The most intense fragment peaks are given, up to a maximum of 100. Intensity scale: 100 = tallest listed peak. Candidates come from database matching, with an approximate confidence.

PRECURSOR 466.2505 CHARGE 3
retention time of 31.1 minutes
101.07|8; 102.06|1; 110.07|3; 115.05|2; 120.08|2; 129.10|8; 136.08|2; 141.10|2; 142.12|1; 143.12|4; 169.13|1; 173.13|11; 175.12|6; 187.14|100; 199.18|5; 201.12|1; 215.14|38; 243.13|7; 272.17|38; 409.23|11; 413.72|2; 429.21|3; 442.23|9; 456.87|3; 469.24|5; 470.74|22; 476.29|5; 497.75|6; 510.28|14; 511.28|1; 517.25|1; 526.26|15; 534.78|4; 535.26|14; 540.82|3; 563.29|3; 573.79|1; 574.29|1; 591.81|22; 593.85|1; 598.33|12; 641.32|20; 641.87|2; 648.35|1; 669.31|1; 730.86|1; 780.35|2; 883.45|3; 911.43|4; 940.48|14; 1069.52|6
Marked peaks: y1+ at 175.12; y2+ at 272.17; y3+ at 409.23; y4+ at 510.28; y5+ at 641.32; y6+ at 883.45; y6++ at 442.23; y7+ at 940.48; y7++ at 470.74; y8+ at 1069.52; y8++ at 535.26; y9++ at 591.81; y10++ at 648.35; b2+ at 215.14; b9++ at 563.29; y8-H2O++ at 526.26; a2+ at 187.14; int(IE) at 243.13; int(EGK[+114.0429]) at 429.21; Imm-E at 102.06; Imm-H at 110.07
Peptide candidates:
1) TLIEGK[+114.0429]MTHPR, 0.99
Modified residues: a diglycine remnant of ubiquitin on K6
Formula: C59H101N19O18S
Calculated mass: 1395.7293 Da
Precursor mass error: +0.3 ppm
Intensity explained: 77%
Bonds covered: 10 of 10
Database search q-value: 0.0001
Protein match: Prolow-density lipoprotein receptor-related protein 1 (Lrp1, Q91ZX7)
Protein positions: 642-652
Organism: Mus musculus
Observed mass: 1395.730 Da

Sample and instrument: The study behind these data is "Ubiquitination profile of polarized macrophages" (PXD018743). Sampled organism(s): Mus musculus. Sample details: material: macrophages; treatment: lipopolysaccharide; extract: K-ε-GG ubiquitin remnant peptide enrichment. Protein digestion was performed with trypsin. Instrument: Q Exactive, HCD.